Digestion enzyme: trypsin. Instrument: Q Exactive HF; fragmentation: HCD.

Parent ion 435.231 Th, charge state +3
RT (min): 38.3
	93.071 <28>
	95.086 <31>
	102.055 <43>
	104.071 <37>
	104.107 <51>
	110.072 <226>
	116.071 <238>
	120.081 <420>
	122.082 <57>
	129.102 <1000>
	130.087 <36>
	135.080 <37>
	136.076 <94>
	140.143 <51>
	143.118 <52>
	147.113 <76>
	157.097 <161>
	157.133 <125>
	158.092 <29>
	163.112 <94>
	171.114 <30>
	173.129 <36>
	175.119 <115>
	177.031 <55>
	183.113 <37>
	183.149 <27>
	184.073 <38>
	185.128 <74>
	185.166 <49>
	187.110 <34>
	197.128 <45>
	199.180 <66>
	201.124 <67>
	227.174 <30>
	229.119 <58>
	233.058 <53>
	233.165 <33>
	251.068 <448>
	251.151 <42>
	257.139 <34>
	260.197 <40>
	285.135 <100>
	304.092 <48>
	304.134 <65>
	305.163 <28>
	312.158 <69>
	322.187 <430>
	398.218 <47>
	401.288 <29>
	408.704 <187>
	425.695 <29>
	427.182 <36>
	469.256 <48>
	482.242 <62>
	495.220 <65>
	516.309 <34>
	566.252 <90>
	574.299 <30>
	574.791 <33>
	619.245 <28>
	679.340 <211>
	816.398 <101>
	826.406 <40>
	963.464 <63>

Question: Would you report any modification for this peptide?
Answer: The answer is no.

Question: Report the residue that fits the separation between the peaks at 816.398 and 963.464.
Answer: Measured gap 147.066 versus residue mass 147.068: a match to phenylalanine (F).

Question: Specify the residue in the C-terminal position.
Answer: Arginine [R].

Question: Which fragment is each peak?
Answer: y1 +R at 175.119 | y2 +F at 322.187 | y4 +ED at 566.252 | y5 +L at 679.340 | y6 +H at 816.398 | y6²⁺ at 408.704 | y7 +F at 963.464 | y7²⁺ at 482.242 | y9²⁺ +AL at 574.299 | b2 +GV at 157.097 | y1-NH3 at 158.092 | y2-NH3 at 305.163 | a2 at 129.102 | internal-VA-CO at 143.118 | internal-AL-CO at 157.133 | internal-VA at 171.114 | internal-AL at 185.128 | internal-HL at 251.151 | internal-FH-CO at 257.139 | internal-FH at 285.135 | internal-LFH at 398.218 | internal-ALFH at 469.256 | internal-HLED at 495.220 | imm. E at 102.055 | imm. H at 110.072 | imm. F at 120.081

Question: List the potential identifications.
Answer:
1. GVALFHLEDFR	0.99

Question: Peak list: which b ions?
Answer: b2.

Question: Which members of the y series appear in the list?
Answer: y1, y2, y4, y5, y6, y7 and y9.